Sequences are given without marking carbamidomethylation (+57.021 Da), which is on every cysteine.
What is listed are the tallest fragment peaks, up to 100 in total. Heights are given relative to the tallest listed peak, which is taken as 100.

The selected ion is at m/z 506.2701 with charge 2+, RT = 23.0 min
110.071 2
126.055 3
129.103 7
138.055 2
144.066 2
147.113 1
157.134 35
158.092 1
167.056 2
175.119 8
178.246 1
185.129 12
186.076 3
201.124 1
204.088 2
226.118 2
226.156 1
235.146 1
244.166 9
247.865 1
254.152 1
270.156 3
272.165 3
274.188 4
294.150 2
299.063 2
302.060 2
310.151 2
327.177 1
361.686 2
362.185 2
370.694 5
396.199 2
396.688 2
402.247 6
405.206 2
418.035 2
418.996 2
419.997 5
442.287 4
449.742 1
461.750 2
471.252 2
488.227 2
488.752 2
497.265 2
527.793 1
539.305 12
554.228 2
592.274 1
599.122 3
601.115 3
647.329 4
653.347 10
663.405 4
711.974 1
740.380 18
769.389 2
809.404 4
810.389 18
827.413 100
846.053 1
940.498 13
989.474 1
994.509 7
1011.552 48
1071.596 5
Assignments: y1 = 175.119, y2 = 274.188, y3 = 402.247, y4 = 539.305, y4^2+ = 270.156, y5 = 653.347, y5^2+ = 327.177, y6 = 740.380, y6^2+ = 370.694, y7 = 827.413, y8 = 940.498, b2 = 185.129, y1-NH3 = 158.092, y6-H2O^2+ = 361.686, y6-NH3^2+ = 362.185, y7-H2O = 809.404, y7-NH3 = 810.389, y7-H2O^2+ = 405.206, y8-H2O^2+ = 461.750, b3-H2O = 254.152, a2 = 157.134, a3 = 244.166, p-H2O^2+ = 497.265, int LS = 201.124, immonium H = 110.071
Match: ALSSNHQVR
Match confidence: near certain
Also possible: none
Modifications: none | Error: -0.1 ppm | Intensity explained: 65% | Bond coverage: 8 of 8 | Observed mass: 1010.526 Da

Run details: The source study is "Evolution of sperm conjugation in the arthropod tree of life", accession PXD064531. Sample conditions: organism: Lepyronia quadrangularis; material: spermatostyles (pooled from several males); extract: SDS-PAGE gel slice, in-gel tryptic digest; fraction: gel slice 2. For digestion, trypsin was used. MS/MS acquired on Orbitrap Fusion Lumos.